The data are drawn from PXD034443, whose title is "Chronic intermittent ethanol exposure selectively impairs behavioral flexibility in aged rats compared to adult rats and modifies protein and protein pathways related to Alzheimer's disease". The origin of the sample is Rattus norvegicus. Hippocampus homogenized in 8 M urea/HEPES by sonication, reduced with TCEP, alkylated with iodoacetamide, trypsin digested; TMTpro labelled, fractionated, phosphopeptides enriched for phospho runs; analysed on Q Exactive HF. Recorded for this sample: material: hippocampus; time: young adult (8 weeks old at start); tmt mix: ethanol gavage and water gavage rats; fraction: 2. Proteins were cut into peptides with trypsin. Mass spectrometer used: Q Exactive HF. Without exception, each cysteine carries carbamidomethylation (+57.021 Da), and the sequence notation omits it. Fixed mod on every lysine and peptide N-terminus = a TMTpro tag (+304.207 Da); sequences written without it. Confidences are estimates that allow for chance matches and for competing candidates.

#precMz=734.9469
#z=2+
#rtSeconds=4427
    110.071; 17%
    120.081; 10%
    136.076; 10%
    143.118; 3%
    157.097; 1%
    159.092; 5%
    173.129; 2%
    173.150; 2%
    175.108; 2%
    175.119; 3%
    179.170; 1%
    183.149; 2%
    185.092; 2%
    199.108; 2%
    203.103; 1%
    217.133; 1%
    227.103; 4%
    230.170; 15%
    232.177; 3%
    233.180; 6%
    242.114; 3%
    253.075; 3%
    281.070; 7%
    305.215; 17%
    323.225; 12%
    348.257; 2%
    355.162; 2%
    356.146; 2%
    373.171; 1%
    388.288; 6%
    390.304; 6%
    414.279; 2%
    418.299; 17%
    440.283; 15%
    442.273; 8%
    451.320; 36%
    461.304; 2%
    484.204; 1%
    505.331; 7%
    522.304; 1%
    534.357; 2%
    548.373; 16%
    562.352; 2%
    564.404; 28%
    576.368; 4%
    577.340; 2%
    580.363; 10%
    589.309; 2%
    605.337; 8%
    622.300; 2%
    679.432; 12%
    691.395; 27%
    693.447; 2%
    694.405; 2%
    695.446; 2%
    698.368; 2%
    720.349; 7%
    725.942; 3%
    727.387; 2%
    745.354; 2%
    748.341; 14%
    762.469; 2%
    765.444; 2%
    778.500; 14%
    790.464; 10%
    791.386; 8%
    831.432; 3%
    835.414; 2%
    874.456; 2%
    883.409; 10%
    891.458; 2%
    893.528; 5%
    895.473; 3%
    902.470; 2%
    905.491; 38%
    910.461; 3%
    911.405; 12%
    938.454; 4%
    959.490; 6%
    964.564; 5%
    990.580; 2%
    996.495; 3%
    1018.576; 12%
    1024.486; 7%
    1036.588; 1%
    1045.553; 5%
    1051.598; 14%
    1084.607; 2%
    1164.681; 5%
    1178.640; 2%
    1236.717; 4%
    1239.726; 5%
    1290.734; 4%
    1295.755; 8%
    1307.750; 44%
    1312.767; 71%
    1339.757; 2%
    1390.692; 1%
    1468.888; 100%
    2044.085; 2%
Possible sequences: {"LSADVDIK": "99%"}
Modifications: only the fixed ones
Calculated mass: 1467.8794 Da
Explained intensity: 46%
Backbone bonds with an ion: 7 of 7
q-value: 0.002
Peptide ends: one end was not made by the enzyme
Order not fixed by the main ion series: none
Labelled peaks:
precursor: 1468.888
b_6: 905.491
y_1: 451.320
y_2: 564.404
b_4: 691.395
b_1: 418.299
whole tag: 305.215
a_3: 548.373
y_7: 1051.598
y_4: 778.500
y_3: 679.432
b_7: 1018.576
b_5: 790.464
b_2: 505.331
a_1: 390.304
y_6: 964.564
y_5: 893.528
b_3: 576.368
precursor-H2O++: 725.942
a_7: 990.580
a_5: 762.469
int SADV: 373.171